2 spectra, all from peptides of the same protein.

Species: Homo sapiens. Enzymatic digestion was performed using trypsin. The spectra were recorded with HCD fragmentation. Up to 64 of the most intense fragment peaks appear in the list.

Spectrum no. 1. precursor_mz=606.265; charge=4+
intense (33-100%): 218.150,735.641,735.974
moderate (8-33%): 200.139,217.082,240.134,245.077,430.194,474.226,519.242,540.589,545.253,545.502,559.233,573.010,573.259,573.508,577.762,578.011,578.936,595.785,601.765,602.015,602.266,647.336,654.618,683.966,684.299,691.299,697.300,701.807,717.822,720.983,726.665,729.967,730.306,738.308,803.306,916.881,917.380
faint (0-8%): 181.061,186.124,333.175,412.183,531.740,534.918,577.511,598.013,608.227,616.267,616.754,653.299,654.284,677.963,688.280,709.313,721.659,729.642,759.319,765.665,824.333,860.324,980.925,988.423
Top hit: DEKGEEDGKEDKN[Deamidated]GNEKGEDAK
Posterior probability: 90%
Peaks accounted for: y2 +AK = 218.150 | y3 +D = 333.175 | y5 +GE = 519.242 | y6 +K = 647.336 | y9++ +GNE = 474.226 | y10++ +N[Deamidated] = 531.740 | y11++ +K = 595.785 | y12++ +D = 653.299 | y13++ +E = 717.822 | y15+++ +GK = 540.589 | y16+++ +D = 578.936 | y19+++ +GEE = 683.966 | y20+++ +K = 726.665 | y20++++ = 545.253 | y21++++ +E = 577.511 | b2 +DE = 245.077 | b4 +KG = 430.194 | b5 +E = 559.233 | b6 +E = 688.280 | b7 +D = 803.306 | b8 +G = 860.324 | b9 +K = 988.423 | b11++ +ED = 616.754 | b13++ +KN[Deamidated] = 738.308 | b18++ = 980.925 | b18+++ = 654.284 | b19+++ +E = 697.300 | b20+++ +D = 735.641 | b21+++ +A = 759.319 | y2-H2O = 200.139 | y13-NH3++ = 709.313 | b4-H2O = 412.183 | a2 = 217.082 | p-H2O++++ = 601.765 | p-NH3++++ = 602.015 | internal KG = 186.124 | y20++++ 13C = 545.502 | y21++++ 13C = 577.762 | y21++++ 13C2 = 578.011 | p-NH3++++ 13C = 602.266 | b18+++ 13C = 654.618 | y19+++ 13C = 684.299 | b20+++ 13C = 735.974

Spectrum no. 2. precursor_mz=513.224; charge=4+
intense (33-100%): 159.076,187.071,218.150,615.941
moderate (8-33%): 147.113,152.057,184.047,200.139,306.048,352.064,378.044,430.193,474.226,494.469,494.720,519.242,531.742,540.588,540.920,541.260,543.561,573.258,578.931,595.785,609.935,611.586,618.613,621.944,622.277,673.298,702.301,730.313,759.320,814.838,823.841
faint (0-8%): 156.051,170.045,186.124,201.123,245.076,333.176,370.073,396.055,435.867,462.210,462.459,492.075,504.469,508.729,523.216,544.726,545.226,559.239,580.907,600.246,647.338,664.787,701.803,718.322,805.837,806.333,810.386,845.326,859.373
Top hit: GEEDGKEDKN[Deamidated]GNEKGEDAK
Posterior probability: 90%
Peaks accounted for: y1 +K = 147.113 | y2 +A = 218.150 | y3 +D = 333.176 | y5 +GE = 519.242 | y6 +K = 647.338 | y9++ +GNE = 474.226 | y10++ +N[Deamidated] = 531.742 | y11++ +K = 595.785 | y12+++ +D = 435.867 | y15++ +GKE = 810.386 | y15+++ = 540.588 | y16+++ +D = 578.931 | y17+++ +E = 621.944 | b2 +GE = 187.071 | b9++ = 494.720 | b16++ = 859.373 | b17+++ +D = 611.586 | y2-H2O = 200.139 | y2-NH3 = 201.123 | a2 = 159.076 | p-H2O++++ = 508.729 | internal GK = 186.124 | internal ED = 245.076 | internal EDGK = 430.193 | y15+++ 13C = 540.920 | y15+++ 13C2 = 541.260 | y17+++ 13C = 622.277

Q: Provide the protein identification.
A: High mobility group nucleosome-binding domain-containing protein 5 (HMGN5, P82970).

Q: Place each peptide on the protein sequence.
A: DEKGEEDGKEDKNGNEKGEDAK (150-171), GEEDGKEDKNGNEKGEDAK (153-171).

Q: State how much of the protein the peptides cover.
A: Covered residues: 22/282 (8%).